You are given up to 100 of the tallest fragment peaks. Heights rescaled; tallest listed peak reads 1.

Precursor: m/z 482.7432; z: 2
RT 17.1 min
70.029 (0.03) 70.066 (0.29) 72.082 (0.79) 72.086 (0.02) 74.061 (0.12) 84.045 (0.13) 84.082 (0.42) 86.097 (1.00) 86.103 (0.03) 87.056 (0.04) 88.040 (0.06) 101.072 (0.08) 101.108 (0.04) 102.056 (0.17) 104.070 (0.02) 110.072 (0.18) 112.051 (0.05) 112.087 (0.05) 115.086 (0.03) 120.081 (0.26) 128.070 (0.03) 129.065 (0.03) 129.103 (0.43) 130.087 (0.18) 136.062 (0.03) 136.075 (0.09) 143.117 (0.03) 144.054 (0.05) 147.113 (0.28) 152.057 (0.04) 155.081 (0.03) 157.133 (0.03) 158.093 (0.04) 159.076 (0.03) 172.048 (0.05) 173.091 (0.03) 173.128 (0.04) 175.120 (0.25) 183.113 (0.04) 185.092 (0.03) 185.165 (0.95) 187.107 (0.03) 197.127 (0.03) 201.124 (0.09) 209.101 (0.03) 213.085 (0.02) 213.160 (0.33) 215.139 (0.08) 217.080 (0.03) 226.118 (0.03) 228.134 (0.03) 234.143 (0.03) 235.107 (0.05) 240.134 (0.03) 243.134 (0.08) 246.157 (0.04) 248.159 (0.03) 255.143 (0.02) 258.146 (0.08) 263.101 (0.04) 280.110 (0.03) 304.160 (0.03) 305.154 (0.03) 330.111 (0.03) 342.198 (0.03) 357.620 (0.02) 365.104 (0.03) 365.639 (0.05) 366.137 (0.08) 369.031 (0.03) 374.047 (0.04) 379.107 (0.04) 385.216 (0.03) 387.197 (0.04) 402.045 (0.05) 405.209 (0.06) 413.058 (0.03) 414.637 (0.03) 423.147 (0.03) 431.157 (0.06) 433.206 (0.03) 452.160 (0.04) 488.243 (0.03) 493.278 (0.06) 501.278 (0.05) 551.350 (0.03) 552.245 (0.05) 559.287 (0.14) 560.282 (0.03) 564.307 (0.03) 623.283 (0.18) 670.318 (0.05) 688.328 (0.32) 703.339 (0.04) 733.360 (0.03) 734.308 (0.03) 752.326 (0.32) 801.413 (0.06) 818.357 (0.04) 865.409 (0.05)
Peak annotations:
  175.120 y1
  304.160 y2
  405.209 y3
  552.245 y4
  623.283 y5
  752.326 y6
  865.409 y7
  433.206 y7(2+)
  213.160 b2
  342.198 b3
  560.282 b5
  158.093 y1-NH3
  387.197 y3-H2O
  559.287 y5-CH4SO
  688.328 y6-CH4SO
  734.308 y6-H2O
  801.413 y7-CH4SO
  185.165 a2
  215.139 LE-CO internal
  243.134 LE internal
  72.082 immonium V
  74.061 immonium T
  84.045 immonium E-H2O
  86.097 immonium L/I
  102.056 immonium E
  112.087 immonium R-NH3
Leading candidate: VLEAM(ox)TER (prob. 99%)
Elemental formula: C39H69N11O15S
Matched intensity: 54%
From protein: Protein diaphanous homolog 1 (DIAPH1, O60610)
Position in protein: 279-286
Protein's organism: Homo sapiens

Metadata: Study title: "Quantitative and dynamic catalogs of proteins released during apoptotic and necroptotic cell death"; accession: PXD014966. The sample under study is from Homo sapiens. Conditions of this sample: treatment: vehicle (DMSO); time: 7 h; method: label-free. Cleavage enzyme: trypsin. Which fragmentation method? HCD.